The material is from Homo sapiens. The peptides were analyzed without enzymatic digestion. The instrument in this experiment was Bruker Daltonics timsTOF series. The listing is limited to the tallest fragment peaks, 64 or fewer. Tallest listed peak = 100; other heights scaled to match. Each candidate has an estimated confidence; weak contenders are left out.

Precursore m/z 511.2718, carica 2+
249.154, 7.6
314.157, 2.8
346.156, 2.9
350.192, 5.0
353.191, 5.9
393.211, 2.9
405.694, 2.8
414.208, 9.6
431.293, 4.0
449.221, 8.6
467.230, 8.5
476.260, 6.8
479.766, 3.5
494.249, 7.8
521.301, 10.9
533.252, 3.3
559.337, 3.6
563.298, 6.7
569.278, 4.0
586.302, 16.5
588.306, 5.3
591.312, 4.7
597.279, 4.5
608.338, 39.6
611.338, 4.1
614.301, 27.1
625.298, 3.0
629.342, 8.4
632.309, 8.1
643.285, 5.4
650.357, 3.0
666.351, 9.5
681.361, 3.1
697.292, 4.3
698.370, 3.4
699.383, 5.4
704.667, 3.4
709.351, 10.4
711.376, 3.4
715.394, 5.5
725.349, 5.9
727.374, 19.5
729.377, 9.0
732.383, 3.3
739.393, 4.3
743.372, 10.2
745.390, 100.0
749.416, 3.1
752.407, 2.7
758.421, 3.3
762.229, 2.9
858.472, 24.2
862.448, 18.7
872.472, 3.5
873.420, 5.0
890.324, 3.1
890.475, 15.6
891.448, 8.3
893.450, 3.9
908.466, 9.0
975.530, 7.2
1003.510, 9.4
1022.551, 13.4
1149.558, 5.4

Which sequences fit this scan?
YIHSKNFI
Confidence: almost certain

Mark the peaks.
393.211 [y3]; 521.301 [y4]; 608.338 [y5]; 745.390 [y6]; 858.472 [y7]; 414.208 [b3]; 629.342 [b5]; 743.372 [b6]; 591.312 [y5-NH3]; 727.374 [y6-H2O]; 725.349 [b6-H2O]; 873.420 [b7-NH3]; 249.154 [a2]; 353.191 [int(HSK)]; 467.230 [int(HSKN)]

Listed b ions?
b3, b5 and b6.

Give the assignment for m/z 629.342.
m/z 629.342 represents b5, namely the first 5 residues (YIHSK), charge 1+.

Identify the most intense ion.
That peak, m/z 745.390, is y6: the last 6 residues (HSKNFI), charge 1+.